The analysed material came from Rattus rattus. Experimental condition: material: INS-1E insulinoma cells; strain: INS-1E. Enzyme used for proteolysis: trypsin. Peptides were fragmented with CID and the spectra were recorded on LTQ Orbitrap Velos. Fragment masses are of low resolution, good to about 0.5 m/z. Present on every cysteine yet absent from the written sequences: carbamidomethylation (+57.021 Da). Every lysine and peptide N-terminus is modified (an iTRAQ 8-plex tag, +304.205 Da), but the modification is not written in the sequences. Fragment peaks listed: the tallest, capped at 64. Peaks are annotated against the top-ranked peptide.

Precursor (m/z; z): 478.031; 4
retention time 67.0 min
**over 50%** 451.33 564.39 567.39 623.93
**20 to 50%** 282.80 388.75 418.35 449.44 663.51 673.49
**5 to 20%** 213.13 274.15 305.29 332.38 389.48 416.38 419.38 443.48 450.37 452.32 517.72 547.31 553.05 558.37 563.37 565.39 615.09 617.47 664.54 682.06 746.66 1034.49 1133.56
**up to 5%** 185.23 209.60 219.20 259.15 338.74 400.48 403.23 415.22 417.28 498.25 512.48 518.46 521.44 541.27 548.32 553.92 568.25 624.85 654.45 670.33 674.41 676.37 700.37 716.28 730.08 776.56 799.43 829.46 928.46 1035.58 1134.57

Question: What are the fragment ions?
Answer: y2++ at 282.80; y3++ at 332.38; y4++ at 388.75; b1 at 418.35; b1 iso1 at 419.38; y1 at 451.33; y1 iso1 at 452.32; b6++ at 517.72; b2 at 547.31; b2 iso1 at 548.32; y7++ at 553.05; y2 at 564.39; y2 iso1 at 565.39; b7++ at 567.39; y8++ at 617.47; b8++ at 623.93; y3 at 663.51; y3 iso1 at 664.54; b9++ at 673.49; b3 at 676.37; y9++ at 682.06; b10++ at 730.08; y10++ at 746.66; y4 at 776.56; b6 at 1034.49; b6 iso1 at 1035.58; b7 at 1133.56; b7 iso1 at 1134.57

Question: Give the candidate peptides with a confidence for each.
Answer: LEEEDNVLVLK
Confidence: 0.99